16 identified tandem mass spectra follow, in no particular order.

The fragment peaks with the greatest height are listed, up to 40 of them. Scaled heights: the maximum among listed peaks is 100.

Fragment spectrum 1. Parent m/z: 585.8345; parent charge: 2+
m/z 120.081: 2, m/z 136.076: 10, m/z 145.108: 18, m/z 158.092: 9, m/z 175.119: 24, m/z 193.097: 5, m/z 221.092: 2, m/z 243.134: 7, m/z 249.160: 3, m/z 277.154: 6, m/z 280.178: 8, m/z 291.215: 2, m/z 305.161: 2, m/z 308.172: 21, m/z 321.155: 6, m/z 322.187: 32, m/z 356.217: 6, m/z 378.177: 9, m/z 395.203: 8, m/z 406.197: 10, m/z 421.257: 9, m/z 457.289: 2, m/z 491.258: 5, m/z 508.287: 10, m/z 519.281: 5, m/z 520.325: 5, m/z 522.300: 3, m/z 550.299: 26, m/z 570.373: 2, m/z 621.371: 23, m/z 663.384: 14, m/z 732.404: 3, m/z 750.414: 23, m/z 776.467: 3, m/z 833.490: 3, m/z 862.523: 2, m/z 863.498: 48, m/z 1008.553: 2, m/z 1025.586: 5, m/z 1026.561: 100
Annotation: y1 at 175.119 | y3 at 395.203 | y4 at 508.287 | y5 at 621.371 | y6 at 750.414 | y7 at 863.498 | b1 at 308.172 | b2 at 421.257 | b3 at 550.299 | b4 at 663.384 | b5 at 776.467 | b6 at 833.490 | y1-NH3 at 158.092 | y2-NH3 at 321.155 | y3-NH3 at 378.177 | y4-NH3 at 491.258 | y6-H2O at 732.404 | a1 at 280.178 | a3 at 522.300 | internal-GY-CO at 193.097 | internal-GY at 221.092 | internal-LE at 243.134 | internal-LEL at 356.217 | Imm-Y at 136.076 | tag ion at 145.108
Best hit: (itraq4)-YLELLGYR (0.99)
Calculated monoisotopic mass: 1169.6566 Da
Protein: Protein transport protein Sec31A (Sec31a, Q3UPL0)
Taxon: Mus musculus

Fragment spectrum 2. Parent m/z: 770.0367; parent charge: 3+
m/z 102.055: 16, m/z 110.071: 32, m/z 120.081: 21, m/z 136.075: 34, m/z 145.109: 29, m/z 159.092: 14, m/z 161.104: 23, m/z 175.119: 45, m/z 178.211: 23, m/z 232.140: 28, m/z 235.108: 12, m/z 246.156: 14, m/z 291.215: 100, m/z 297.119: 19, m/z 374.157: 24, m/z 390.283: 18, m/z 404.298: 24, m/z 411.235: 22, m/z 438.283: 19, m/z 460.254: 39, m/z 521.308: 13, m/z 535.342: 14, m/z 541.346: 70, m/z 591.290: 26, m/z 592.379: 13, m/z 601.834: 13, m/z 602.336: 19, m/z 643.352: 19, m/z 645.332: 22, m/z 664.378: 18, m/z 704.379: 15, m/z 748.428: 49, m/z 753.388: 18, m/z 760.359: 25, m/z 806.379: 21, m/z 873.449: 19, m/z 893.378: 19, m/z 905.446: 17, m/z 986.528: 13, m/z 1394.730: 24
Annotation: y1 at 175.119 | y2 at 246.156 | y6 at 645.332 | y7 at 760.359 | y8 at 873.449 | y9 at 986.528 | b6 at 893.378 | Imm-E at 102.055 | Imm-Y at 136.075 | tag ion at 145.109
Best hit: (itraq4)-M(ox)PPYDEETQAIIDAAQEAR (0.90)
Calculated monoisotopic mass: 2307.0811 Da
Protein: Glucosidase 2 subunit beta (Prkcsh, O08795)
Taxon: Mus musculus

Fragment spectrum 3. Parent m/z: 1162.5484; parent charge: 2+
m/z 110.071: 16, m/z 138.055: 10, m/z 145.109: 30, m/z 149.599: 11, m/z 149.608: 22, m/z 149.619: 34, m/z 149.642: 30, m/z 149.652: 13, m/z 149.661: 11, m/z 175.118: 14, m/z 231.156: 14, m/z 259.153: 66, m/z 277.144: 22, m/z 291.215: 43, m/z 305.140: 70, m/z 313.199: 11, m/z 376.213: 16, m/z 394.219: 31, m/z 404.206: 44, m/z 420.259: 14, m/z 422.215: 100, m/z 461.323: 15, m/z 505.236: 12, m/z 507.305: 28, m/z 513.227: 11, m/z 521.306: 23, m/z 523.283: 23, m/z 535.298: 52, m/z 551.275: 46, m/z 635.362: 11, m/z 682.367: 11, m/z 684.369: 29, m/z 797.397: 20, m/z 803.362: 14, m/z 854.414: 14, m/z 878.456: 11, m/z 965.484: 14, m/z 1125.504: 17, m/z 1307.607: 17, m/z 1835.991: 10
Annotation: y1 at 291.215 | y2 at 420.259 | y3 at 521.306 | y4 at 684.369 | y6 at 878.456 | y7 at 965.484 | y8 at 1125.504 | b1 at 259.153 | b2 at 422.215 | b3 at 535.298 | b4 at 682.367 | b5 at 797.397 | b6 at 854.414 | b2-H2O at 404.206 | a1 at 231.156 | a2 at 394.219 | a3 at 507.305 | Imm-H at 110.071 | tag ion at 145.109
Best hit: (itraq4)-NYIFDGVM(ox)VC(cam)SGHYTEK(itraq4) (0.99)
Calculated monoisotopic mass: 2323.0857 Da
Protein: Flavin-containing monooxygenase (Gm4846, B2RWH8)
Taxon: Mus musculus

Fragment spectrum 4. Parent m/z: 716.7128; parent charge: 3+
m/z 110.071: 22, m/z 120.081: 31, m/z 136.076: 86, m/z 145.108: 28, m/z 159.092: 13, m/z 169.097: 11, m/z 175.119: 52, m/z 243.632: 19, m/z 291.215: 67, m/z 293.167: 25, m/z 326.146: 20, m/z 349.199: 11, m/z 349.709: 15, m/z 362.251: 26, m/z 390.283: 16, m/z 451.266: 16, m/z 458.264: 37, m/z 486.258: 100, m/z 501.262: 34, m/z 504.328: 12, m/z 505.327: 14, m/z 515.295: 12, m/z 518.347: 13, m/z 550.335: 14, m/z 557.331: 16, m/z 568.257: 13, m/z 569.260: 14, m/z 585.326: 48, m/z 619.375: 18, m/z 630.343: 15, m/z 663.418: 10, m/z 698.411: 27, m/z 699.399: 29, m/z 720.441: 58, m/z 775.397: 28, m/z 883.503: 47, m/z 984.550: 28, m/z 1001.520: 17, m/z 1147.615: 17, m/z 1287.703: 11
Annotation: y1 at 175.119 | y3 at 451.266 | y4 at 550.335 | y5 at 663.418 | y6 at 720.441 | y7 at 883.503 | y8 at 984.550 | y9 at 1147.615 | b2 at 349.199 | b3 at 486.258 | b3++ at 243.632 | b4 at 585.326 | b4++ at 293.167 | b5 at 698.411 | b5++ at 349.709 | b8 at 1001.520 | b8++ at 501.262 | a3 at 458.264 | a4 at 557.331 | Imm-H at 110.071 | Imm-F at 120.081 | Imm-Y at 136.076 | tag ion at 145.108
Best hit: (itraq4)-GFHVLSTDYTYGLVYLR (0.99)
Calculated monoisotopic mass: 2147.1173 Da
Protein: Epididymal-specific lipocalin-10 (Lcn10, Q810Z1)
Taxon: Mus musculus

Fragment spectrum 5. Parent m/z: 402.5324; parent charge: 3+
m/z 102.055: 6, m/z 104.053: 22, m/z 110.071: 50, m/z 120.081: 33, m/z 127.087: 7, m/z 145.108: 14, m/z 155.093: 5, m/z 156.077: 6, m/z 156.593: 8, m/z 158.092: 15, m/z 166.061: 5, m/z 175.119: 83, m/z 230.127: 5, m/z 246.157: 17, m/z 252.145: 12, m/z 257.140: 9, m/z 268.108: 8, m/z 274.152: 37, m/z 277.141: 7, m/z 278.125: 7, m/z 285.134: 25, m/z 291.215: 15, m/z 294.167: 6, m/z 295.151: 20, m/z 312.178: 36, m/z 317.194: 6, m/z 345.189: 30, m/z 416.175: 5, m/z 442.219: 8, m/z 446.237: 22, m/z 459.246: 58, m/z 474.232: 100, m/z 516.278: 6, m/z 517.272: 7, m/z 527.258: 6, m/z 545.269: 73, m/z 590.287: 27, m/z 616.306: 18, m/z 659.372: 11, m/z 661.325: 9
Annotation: y1 at 175.119 | y2 at 312.178 | y2++ at 156.593 | y3 at 459.246 | y3++ at 230.127 | y4 at 590.287 | y5 at 661.325 | b1 at 274.152 | b2 at 345.189 | b3 at 474.232 | b4 at 545.269 | b5 at 616.306 | y1-NH3 at 158.092 | y2-H2O at 294.167 | y2-NH3 at 295.151 | y3-NH3 at 442.219 | b4-H2O at 527.258 | a1 at 246.157 | a2 at 317.194 | a3 at 446.237 | a4 at 517.272 | internal-FH-CO at 257.140 | internal-FH at 285.134 | internal-MFH at 416.175 | Imm-E at 102.055 | Imm-M at 104.053 | Imm-H at 110.071 | Imm-F at 120.081 | tag ion at 145.108
Best hit: (itraq4)-EAEAAMFHR (0.99)
Calculated monoisotopic mass: 1204.5781 Da
Protein: Isoform M1 of Pyruvate kinase PKM (Pkm, P52480-2)
Taxon: Mus musculus

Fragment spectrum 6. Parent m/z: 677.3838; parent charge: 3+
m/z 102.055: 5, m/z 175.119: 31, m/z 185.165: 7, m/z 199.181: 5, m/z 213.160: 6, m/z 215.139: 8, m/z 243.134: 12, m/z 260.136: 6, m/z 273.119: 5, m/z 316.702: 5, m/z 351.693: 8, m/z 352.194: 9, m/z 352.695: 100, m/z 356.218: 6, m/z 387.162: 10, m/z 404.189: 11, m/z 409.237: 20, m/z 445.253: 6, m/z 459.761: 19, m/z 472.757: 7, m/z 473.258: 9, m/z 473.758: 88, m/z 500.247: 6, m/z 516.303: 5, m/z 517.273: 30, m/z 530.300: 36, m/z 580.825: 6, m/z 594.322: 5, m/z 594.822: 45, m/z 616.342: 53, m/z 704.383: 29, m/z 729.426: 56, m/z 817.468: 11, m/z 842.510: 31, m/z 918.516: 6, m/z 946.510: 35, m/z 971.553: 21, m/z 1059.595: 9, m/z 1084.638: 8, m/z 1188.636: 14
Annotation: y1 at 175.119 | y3 at 404.189 | y4 at 517.273 | y5 at 616.342 | y6 at 729.426 | y7 at 842.510 | y8 at 971.553 | y9 at 1084.638 | b1 at 260.136 | b4 at 704.383 | b4++ at 352.695 | b5 at 817.468 | b5++ at 409.237 | b6 at 946.510 | b6++ at 473.758 | b7 at 1059.595 | b7++ at 530.300 | b8 at 1188.636 | b8++ at 594.822 | y2-NH3 at 273.119 | y3-NH3 at 387.162 | y4-NH3 at 500.247 | a6 at 918.516 | internal-IV-CO at 185.165 | internal-IV at 213.160 | internal-LE-CO at 215.139 | internal-LE at 243.134 | internal-LEL at 356.218 | internal-K(itraq4)GD at 445.253 | Imm-E at 102.055
Best hit: (itraq4)-DK(itraq4)GDLELEIIVLNDR (0.99)
Calculated monoisotopic mass: 2029.1299 Da
Protein: Outer dense fiber protein 2 (Odf2, A3KGV1)
Taxon: Mus musculus

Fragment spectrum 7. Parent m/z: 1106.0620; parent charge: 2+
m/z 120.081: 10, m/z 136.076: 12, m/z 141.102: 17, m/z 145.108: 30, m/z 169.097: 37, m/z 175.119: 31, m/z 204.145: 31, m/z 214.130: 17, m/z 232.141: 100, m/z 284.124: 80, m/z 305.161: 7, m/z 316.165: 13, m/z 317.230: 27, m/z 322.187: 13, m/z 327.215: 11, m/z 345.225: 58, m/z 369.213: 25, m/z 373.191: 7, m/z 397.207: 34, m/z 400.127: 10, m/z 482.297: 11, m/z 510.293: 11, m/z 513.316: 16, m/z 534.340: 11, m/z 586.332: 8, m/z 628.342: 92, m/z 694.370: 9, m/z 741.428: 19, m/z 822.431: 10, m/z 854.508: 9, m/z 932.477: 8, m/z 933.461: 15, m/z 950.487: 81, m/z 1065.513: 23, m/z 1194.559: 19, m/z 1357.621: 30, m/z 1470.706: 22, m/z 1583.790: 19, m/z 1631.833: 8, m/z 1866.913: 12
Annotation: y1 at 175.119 | y2 at 322.187 | y4 at 534.340 | y5 at 694.370 | y6 at 822.431 | y7 at 950.487 | y8 at 1065.513 | y9 at 1194.559 | y10 at 1357.621 | y11 at 1470.706 | y12 at 1583.790 | y15 at 1866.913 | b1 at 232.141 | b2 at 345.225 | b4 at 513.316 | b5 at 628.342 | b6 at 741.428 | b7 at 854.508 | y2-NH3 at 305.161 | y7-NH3 at 933.461 | b2-H2O at 327.215 | a1 at 204.145 | a2 at 317.230 | internal-PA-CO at 141.102 | internal-PA at 169.097 | internal-PAD at 284.124 | internal-C(cam)LV at 373.191 | internal-LPAD at 397.207 | internal-PADIL at 510.293 | Imm-F at 120.081 | Imm-Y at 136.076 | tag ion at 145.108
Best hit: (itraq4)-SLPADILYEDQQC(cam)LVFR (0.99)
Calculated monoisotopic mass: 2210.1163 Da
Protein: Adenosine 5'-monophosphoramidase HINT2 (Hint2, Q9D0S9)
Taxon: Mus musculus

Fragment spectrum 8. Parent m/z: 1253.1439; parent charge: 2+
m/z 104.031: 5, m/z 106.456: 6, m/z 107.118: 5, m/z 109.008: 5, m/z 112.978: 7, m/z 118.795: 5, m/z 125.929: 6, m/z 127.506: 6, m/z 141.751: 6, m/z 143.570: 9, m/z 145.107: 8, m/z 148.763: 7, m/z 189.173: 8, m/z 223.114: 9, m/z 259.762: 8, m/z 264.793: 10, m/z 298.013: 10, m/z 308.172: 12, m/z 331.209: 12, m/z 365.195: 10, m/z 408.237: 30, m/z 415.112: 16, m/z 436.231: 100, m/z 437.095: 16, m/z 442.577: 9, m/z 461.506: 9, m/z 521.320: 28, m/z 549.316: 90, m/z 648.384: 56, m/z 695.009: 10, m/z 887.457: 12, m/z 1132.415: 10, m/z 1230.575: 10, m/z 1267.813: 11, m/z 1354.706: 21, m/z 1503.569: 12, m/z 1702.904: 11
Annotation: y3 at 331.209 | y8 at 887.457 | y12 at 1354.706 | b1 at 308.172 | b2 at 365.195 | b3 at 436.231 | b4 at 549.316 | b5 at 648.384 | a3 at 408.237 | a4 at 521.320
Best hit: (itraq4)-YGALVIC(cam)ETPEQIANLEEVGR (0.90)
Calculated monoisotopic mass: 2504.2703 Da
Protein: Elongation factor Ts, mitochondrial (Tsfm, Q9CZR8)
Taxon: Mus musculus

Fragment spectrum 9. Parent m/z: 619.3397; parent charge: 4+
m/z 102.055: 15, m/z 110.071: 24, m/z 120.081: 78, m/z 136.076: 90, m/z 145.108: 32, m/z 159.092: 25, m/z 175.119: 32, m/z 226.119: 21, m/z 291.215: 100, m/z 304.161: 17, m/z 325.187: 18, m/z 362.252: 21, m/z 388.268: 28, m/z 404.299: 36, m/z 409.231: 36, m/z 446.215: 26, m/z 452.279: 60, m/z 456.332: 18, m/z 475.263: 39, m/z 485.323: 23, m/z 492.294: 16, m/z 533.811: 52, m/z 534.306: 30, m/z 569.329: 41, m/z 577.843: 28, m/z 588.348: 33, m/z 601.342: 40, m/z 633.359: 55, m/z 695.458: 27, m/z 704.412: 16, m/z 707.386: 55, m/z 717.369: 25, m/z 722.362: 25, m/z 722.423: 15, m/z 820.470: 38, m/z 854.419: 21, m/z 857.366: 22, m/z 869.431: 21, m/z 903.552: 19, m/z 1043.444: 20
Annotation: y1 at 291.215 | y3 at 534.306 | y5 at 722.362 | y6 at 869.431 | b6 at 903.552 | b6++ at 452.279 | b7++ at 533.811 | b8++ at 569.329 | b9++ at 633.359 | Imm-E at 102.055 | Imm-F at 120.081 | Imm-Y at 136.076 | tag ion at 145.108
Best hit: (itraq4)-K(itraq4)VTQSAYAQIVQFGMNEK(itraq4) (0.90)
Calculated monoisotopic mass: 2473.3365 Da
Protein: Mitochondrial inner membrane m-AAA protease component AFG3L2 (Afg3l2, Q8JZQ2)
Taxon: Mus musculus

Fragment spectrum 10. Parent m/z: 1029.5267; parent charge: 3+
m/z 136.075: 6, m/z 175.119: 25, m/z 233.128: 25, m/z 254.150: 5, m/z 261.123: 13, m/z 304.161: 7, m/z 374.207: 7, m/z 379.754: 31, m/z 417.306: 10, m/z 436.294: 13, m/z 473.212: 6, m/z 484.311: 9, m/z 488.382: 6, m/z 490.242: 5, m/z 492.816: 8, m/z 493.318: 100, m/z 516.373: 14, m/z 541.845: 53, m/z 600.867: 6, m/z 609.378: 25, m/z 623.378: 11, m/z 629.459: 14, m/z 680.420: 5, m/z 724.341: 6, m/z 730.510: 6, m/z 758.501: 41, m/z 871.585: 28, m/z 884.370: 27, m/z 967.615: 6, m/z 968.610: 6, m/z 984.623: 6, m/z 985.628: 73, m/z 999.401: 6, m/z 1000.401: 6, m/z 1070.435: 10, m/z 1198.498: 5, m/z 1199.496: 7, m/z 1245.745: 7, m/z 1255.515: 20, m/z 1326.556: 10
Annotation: y1 at 175.119 | y2 at 304.161 | y3 at 490.242 | y5 at 724.341 | y6 at 884.370 | y7 at 999.401 | y8 at 1070.435 | y10 at 1198.498 | y11 at 1255.515 | y12 at 1326.556 | b1 at 417.306 | b2 at 516.373 | b3 at 629.459 | b4 at 758.501 | b4++ at 379.754 | b5 at 871.585 | b5++ at 436.294 | b6 at 985.628 | b6++ at 493.318 | b7++ at 541.845 | b8 at 1245.745 | b8++ at 623.378 | y3-NH3 at 473.212 | b6-H2O at 967.615 | b6-NH3 at 968.610 | b6-H2O++ at 484.311 | a2 at 488.382 | a4 at 730.510 | internal-PY-CO at 233.128 | internal-PY at 261.123 | internal-PYL at 374.207 | Imm-Y at 136.075 | y7 iso1 at 1000.401 | y10 iso1 at 1199.496
Best hit: (itraq4)-K(itraq4)VIEINPYLLGTMAGGAADC(cam)SFWER (0.99)
Calculated monoisotopic mass: 3085.5609 Da
Protein: Proteasome subunit beta type-5 (Psmb5, O55234)
Taxon: Mus musculus

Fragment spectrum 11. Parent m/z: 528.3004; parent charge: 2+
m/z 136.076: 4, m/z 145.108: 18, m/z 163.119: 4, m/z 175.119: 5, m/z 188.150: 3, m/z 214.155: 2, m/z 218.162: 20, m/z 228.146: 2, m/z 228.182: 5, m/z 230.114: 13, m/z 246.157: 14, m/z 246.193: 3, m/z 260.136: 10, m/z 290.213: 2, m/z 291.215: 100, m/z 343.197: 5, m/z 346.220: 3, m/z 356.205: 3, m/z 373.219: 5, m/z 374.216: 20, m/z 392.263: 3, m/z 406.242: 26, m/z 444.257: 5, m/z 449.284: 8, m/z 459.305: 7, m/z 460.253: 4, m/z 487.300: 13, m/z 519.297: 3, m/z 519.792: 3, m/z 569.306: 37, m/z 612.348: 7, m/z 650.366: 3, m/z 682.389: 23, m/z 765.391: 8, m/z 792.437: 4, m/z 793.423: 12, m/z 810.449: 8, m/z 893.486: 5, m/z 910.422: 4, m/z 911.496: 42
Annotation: y1 at 291.215 | y2 at 392.263 | y3 at 449.284 | y4 at 612.348 | b1 at 260.136 | b2 at 373.219 | b3 at 444.257 | b6 at 765.391 | p-H2O++ at 519.297 | p-NH3++ at 519.792 | Imm-Y at 136.076 | tag ion at 145.108
Best hit: (itraq4)-DIAYGTK(itraq4) (0.99)
Calculated monoisotopic mass: 1054.5902 Da

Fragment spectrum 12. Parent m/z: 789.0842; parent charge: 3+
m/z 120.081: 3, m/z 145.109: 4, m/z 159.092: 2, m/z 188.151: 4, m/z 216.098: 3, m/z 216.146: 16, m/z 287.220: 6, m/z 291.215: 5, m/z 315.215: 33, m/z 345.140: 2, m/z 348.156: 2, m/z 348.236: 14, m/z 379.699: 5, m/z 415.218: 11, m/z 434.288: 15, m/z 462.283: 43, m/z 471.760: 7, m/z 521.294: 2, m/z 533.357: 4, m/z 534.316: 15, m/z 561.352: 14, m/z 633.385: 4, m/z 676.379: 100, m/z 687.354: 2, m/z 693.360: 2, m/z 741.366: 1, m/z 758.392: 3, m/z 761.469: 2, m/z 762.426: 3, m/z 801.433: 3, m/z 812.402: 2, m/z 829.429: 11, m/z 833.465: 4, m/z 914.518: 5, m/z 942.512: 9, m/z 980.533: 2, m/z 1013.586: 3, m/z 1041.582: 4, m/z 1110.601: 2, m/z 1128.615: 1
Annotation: y1 at 291.215 | y2 at 348.236 | y3 at 534.316 | y4 at 633.385 | y5 at 762.426 | y6 at 833.465 | y7 at 980.533 | b4 at 687.354 | b5 at 758.392 | b5++ at 379.699 | b6 at 829.429 | b6++ at 415.218 | b7 at 942.512 | b7++ at 471.760 | b8 at 1041.582 | b8++ at 521.294 | b9 at 1128.615 | b11++ at 693.360 | b5-NH3 at 741.366 | b6-NH3 at 812.402 | b9-H2O at 1110.601 | a6 at 801.433 | a7 at 914.518 | a8 at 1013.586 | internal-SQE at 345.140 | internal-EFA at 348.156 | Imm-F at 120.081 | Imm-W at 159.092 | tag ion at 145.109
Best hit: (itraq4)-RQEEAALVSQEFAEVWGK(itraq4) (0.99)
Calculated monoisotopic mass: 2364.2317 Da
Protein: Angiotensin-converting enzyme (Ace, P09470)
Taxon: Mus musculus

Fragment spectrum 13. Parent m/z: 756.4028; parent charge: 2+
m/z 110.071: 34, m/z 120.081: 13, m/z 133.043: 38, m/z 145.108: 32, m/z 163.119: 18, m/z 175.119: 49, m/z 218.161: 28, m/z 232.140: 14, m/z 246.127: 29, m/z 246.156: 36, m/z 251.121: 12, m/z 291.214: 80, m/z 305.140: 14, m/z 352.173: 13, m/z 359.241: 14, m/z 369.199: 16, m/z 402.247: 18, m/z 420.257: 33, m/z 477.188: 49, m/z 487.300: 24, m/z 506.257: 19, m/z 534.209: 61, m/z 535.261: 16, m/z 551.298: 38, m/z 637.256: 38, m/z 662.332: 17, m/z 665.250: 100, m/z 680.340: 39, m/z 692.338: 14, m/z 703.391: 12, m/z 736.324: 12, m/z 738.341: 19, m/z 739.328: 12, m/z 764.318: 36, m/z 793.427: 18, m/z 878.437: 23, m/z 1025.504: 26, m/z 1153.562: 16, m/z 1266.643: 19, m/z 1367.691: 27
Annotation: y1 at 175.119 | y2 at 232.140 | y3 at 369.199 | y4 at 506.257 | y5 at 692.338 | y7 at 878.437 | y8 at 1025.504 | y9 at 1153.562 | y10 at 1266.643 | b1 at 246.156 | b2 at 359.241 | b3 at 487.300 | y3-NH3 at 352.173 | b5-H2O at 703.391 | a1 at 218.161 | Imm-H at 110.071 | Imm-F at 120.081 | tag ion at 145.108
Best hit: (itraq4)-TLQFSVWHHGR (0.99)
Calculated monoisotopic mass: 1510.7915 Da
Protein: Synaptotagmin-like protein 4 (Sytl4, Q9R0Q1)
Taxon: Mus musculus

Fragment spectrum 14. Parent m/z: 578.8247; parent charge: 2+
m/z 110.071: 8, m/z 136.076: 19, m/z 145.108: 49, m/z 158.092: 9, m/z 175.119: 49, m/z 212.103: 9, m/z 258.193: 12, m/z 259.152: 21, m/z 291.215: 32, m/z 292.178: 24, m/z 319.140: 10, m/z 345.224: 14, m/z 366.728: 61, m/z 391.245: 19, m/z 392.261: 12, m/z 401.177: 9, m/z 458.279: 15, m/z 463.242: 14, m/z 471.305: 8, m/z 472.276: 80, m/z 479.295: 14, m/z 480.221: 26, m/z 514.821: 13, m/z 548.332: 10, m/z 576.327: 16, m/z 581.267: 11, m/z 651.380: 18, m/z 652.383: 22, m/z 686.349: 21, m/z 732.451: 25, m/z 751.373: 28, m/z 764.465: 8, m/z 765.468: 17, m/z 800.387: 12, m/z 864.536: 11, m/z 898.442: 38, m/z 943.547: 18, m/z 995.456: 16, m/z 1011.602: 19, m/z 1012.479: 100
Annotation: y1 at 175.119 | y3 at 345.224 | y6 at 686.349 | y7 at 800.387 | b1 at 258.193 | b3 at 471.305 | y1-NH3 at 158.092 | tag ion at 145.108
Best hit: (itraq4)-LVNPEDVAR (0.90)
Calculated monoisotopic mass: 1155.6370 Da
Protein: Heat shock 70 kDa protein 14 (Hspa14, Q99M31)
Taxon: Mus musculus

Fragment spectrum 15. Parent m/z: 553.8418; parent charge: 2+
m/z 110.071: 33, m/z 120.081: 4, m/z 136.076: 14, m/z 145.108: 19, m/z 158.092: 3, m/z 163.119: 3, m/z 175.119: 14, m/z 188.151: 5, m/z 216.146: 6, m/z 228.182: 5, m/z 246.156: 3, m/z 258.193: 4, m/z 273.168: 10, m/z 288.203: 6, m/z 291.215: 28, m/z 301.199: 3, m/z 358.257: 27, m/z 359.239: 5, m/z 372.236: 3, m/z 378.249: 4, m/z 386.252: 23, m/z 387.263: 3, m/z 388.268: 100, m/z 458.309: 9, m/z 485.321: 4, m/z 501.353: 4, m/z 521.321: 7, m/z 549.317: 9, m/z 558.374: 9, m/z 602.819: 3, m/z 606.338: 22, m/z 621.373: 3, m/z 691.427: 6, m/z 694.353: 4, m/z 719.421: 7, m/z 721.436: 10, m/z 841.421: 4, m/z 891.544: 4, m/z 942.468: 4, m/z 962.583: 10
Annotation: y1 at 291.215 | y2 at 388.268 | y3 at 501.353 | y4 at 558.374 | y5 at 721.436 | y7 at 891.544 | b1 at 216.146 | b2 at 273.168 | b3 at 386.252 | b4 at 549.317 | b5 at 606.338 | b6 at 719.421 | a1 at 188.151 | a3 at 358.257 | a4 at 521.321 | a6 at 691.427 | Imm-Y at 136.076 | tag ion at 145.108
Best hit: (itraq4)-AGLYGLPK(itraq4) (0.99)
Calculated monoisotopic mass: 1105.6739 Da
Protein: Fatty acid synthase (Fasn, P19096)
Taxon: Mus musculus

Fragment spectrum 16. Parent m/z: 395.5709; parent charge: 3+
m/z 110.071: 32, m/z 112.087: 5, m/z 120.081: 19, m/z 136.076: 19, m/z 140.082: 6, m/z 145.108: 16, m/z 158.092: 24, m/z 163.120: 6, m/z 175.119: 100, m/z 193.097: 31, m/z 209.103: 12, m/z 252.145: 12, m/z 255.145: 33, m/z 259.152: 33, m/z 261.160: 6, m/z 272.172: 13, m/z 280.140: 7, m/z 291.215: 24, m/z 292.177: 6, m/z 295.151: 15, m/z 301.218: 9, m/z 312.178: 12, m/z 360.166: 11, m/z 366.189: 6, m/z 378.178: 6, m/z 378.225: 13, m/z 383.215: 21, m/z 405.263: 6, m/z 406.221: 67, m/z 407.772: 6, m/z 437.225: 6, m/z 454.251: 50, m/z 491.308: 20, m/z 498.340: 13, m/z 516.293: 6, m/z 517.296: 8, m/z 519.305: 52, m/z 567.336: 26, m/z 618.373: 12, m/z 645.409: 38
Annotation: y1 at 175.119 | y2 at 312.178 | y3 at 383.215 | y4 at 454.251 | y5 at 567.336 | b1 at 259.152 | b2 at 406.221 | b3 at 519.305 | b4 at 618.373 | y1-NH3 at 158.092 | y2-NH3 at 295.151 | y3-NH3 at 366.189 | y4-NH3 at 437.225 | a2 at 378.225 | a3 at 491.308 | internal-AH at 209.103 | internal-FL at 261.160 | internal-AAH at 280.140 | Imm-H at 110.071 | Imm-R-NH3 at 112.087 | Imm-F at 120.081 | tag ion at 145.108
Best hit: (itraq4)-NFLVLAAHR (0.99)
Calculated monoisotopic mass: 1183.6948 Da
Protein: Ubiquitin-like modifier-activating enzyme ATG7 (Atg7, Q9D906)
Taxon: Mus musculus

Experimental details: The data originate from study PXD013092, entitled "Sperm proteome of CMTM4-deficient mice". Derived from Mus musculus. Experimental condition: material: sperm; itraq mix: Cmtm4 knockout and wild type. The peptides result from digestion with trypsin. Spectrometer: Q Exactive.